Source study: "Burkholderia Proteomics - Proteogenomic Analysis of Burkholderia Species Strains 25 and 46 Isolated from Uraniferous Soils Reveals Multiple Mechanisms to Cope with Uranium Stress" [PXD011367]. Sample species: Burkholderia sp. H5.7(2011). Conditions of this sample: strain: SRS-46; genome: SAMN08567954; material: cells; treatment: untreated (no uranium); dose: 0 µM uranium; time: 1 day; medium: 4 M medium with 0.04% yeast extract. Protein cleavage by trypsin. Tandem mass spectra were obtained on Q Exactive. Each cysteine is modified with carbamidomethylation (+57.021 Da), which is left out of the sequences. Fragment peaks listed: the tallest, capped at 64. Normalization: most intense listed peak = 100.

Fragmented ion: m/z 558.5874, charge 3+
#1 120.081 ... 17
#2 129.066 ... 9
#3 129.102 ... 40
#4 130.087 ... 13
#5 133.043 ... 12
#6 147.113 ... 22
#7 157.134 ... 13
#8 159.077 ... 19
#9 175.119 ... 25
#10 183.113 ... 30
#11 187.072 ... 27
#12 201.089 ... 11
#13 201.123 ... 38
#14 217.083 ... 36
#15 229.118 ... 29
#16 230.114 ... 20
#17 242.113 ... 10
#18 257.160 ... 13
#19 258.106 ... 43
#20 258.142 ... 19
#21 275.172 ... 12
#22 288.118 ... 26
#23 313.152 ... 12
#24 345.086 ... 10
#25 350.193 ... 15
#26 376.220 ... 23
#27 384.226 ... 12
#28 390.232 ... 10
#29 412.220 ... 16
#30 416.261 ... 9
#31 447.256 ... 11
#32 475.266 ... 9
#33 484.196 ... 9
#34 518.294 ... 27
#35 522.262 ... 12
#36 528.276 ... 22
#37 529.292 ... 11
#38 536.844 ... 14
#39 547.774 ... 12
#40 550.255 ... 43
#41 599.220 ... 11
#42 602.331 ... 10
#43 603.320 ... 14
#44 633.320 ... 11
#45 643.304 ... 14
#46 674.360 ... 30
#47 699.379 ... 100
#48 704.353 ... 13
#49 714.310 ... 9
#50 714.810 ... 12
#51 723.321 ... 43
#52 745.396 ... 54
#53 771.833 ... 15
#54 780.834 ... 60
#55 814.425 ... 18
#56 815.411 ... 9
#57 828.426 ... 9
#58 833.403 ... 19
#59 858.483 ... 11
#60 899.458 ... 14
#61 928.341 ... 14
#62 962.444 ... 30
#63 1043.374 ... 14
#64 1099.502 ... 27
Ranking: unidentified